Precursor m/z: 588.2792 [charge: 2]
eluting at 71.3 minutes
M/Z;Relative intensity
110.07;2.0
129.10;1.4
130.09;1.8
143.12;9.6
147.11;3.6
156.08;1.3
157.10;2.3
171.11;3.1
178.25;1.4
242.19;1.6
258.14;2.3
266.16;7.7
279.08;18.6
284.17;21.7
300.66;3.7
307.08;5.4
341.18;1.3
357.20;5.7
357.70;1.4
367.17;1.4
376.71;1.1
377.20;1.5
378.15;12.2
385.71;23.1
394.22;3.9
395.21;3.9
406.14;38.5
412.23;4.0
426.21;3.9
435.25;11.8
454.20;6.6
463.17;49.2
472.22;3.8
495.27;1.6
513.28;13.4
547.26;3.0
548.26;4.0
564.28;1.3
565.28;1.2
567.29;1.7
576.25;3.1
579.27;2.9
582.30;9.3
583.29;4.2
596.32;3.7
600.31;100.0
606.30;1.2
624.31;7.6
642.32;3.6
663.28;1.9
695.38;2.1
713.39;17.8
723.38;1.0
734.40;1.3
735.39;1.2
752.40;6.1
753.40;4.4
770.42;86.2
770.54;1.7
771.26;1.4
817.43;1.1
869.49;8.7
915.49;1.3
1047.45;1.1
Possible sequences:
1) C[+39.9949]YVGISTQHK - 75%
2) something else - 25%
Annotated peaks: y(1) 147.11; y(2) 284.17; y(3) 412.23; y(4) 513.28; y(5) 600.31; y(5)++ 300.66; y(6) 713.39; y(6)++ 357.20; y(7) 770.42; y(7)++ 385.71; y(8) 869.49; y(8)++ 435.25; b(2) 307.08; b(3) 406.14; b(4) 463.17; b(5) 576.25; b(6) 663.28; y(1)-H2O 129.10; y(1)-NH3 130.09; y(2)-H2O 266.16; y(3)-H2O 394.22; y(3)-NH3 395.21; y(4)-H2O 495.27; y(5)-H2O 582.30; y(6)-H2O 695.38; y(7)-H2O 752.40; y(7)-NH3 753.40; y(7)-H2O++ 376.71; y(7)-NH3++ 377.20; a(2) 279.08; a(3) 378.15; a(5) 548.26; precursor-H2O++ 579.27; int GI-CO 143.12; int VG 157.10; int GI 171.11; int GIS 258.14; int TQH 367.17; int STQH 454.20; Imm-H 110.07

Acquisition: The sample analysed here came from Caenorhabditis elegans. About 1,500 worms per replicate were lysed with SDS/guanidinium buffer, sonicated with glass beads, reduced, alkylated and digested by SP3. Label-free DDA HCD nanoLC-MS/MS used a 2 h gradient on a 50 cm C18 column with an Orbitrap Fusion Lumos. Sample conditions: material: whole body; genotype: wild type; treatment: Escherichia coli OP50 (control); time: 12 h post L4 (young adult); medium: peptone-free medium plates. Cleavage enzyme: trypsin. Acquisition: HCD on Orbitrap Fusion Lumos.